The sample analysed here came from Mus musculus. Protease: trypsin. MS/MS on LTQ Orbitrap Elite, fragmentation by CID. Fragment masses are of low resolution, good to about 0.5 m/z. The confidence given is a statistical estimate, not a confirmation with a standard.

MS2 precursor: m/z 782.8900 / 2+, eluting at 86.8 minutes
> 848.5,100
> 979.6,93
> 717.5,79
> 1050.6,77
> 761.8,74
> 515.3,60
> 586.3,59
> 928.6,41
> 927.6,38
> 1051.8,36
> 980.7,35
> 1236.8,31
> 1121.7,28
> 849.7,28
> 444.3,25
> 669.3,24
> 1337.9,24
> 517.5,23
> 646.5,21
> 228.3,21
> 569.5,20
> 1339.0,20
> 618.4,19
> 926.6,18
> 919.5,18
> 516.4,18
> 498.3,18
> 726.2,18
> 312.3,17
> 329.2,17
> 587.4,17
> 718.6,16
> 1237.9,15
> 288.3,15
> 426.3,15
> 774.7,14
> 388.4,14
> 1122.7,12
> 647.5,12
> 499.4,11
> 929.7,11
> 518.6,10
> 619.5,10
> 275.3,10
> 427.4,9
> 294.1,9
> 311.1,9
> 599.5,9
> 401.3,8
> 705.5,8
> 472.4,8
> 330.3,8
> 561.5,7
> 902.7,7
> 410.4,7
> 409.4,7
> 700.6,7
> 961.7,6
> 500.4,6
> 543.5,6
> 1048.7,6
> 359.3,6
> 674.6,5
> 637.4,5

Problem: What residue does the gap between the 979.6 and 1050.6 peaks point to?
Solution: A difference of 71.0 is observed; it matches alanine (A), residue mass 71.0.

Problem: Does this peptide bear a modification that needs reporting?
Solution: Yes. Mods: carbamylation on the N-terminus.

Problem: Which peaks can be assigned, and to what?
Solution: b(2) = 228.3; y(2) = 275.3; b(3)-NH3 = 312.3; b(3) = 329.2; y(3) = 388.4; b(4)-H2O = 426.3; b(4) = 444.3; b(5)-NH3 = 498.3; b(5) = 515.3; b(5) iso1 = 516.4; y(4) = 517.5; y(4) iso1 = 518.6; y(10)²⁺ = 561.5; b(6) = 586.3; b(6) iso1 = 587.4; y(5) = 646.5; y(5) iso1 = 647.5; y(6)-NH3 = 700.6; b(7) or y(6) = 717.5; y(13)²⁺ = 726.2; y(7) or b(8) = 848.5; b(9) = 919.5; y(8)-H2O = 961.7; y(8) = 979.6; y(8) iso1 = 980.7; b(10) = 1048.7; y(9) = 1050.6; y(10) = 1121.7; y(10) iso1 = 1122.7; y(11) = 1236.8; y(11) iso1 = 1237.9

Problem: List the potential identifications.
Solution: (carb)-AITDAAMMAEELKK, 90%

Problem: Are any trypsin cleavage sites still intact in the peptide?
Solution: 1, located after K13.

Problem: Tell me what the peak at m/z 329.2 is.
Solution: The ion observed at m/z 329.2 is b(3). It represents the first 3 residues (AIT), charge 1+.

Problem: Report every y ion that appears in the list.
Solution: y2, y3, y4, y5, y8, y9, y10, y11 and y13.